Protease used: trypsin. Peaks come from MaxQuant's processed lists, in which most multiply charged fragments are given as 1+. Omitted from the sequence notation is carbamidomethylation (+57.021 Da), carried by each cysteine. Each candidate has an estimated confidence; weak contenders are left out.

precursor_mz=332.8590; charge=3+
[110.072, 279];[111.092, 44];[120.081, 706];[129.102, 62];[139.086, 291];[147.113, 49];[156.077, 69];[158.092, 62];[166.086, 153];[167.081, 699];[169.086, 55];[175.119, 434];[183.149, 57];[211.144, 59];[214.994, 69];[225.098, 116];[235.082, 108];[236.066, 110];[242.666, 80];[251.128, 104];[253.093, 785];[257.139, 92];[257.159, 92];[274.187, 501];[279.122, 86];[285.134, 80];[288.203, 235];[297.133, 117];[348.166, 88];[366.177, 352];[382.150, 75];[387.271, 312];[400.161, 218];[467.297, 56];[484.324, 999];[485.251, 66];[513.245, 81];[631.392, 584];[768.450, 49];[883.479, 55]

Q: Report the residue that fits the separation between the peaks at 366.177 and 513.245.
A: Spacing 147.068 -> phenylalanine (F), residue mass 147.068.

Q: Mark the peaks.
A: {"y1": 175.12, "y2": 274.19, "y3": 387.27, "y4": 484.32, "y4 2+": 242.67, "y5": 631.39, "y6": 768.45, "y7": 883.48, "b3": 366.18, "b4": 513.25, "y1-NH3": 158.09, "y2-NH3": 257.16, "y4-NH3": 467.30, "b3-H2O": 348.17, "a4": 485.25, "int(PL-CO)": 183.15, "int(PL)": 211.14, "int(DH-CO)": 225.10, "int(DH)": 253.09, "int(HF-CO)": 257.14, "int(HF)": 285.13, "int(DHF)": 400.16, "H immonium": 110.07, "F immonium": 120.08}

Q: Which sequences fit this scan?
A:
#1 LDHFPLVR (high, 99%)